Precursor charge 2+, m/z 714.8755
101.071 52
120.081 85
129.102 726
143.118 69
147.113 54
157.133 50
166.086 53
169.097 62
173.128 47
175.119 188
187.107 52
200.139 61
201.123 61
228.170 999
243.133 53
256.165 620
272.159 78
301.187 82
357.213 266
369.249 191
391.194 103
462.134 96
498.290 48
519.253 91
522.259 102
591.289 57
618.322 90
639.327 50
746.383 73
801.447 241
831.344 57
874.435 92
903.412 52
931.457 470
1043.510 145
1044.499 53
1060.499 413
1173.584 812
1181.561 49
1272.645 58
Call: (cam)-VVLEGQQVQSER, fair
Precursor neutral mass: 1427.736 Da
Fragment matches: [(101.071, "Imm-Q"), (129.102, "a1"), (175.119, "y1"), (228.170, "a2"), (243.133, "internal LE"), (256.165, "b2"), (369.249, "b3"), (391.194, "y3"), (498.290, "b4"), (519.253, "y4"), (618.322, "y5"), (746.383, "y6"), (874.435, "y7"), (931.457, "y8"), (1060.499, "y9"), (1173.584, "y10"), (1272.645, "y11")]

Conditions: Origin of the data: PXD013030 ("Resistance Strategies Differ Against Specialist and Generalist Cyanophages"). Recorded for this sample: organism: Synechococcus; treatment: cyanophage infection. enzyme=trypsin. The measurements used Q Exactive as the mass spectrometer and HCD for fragmentation.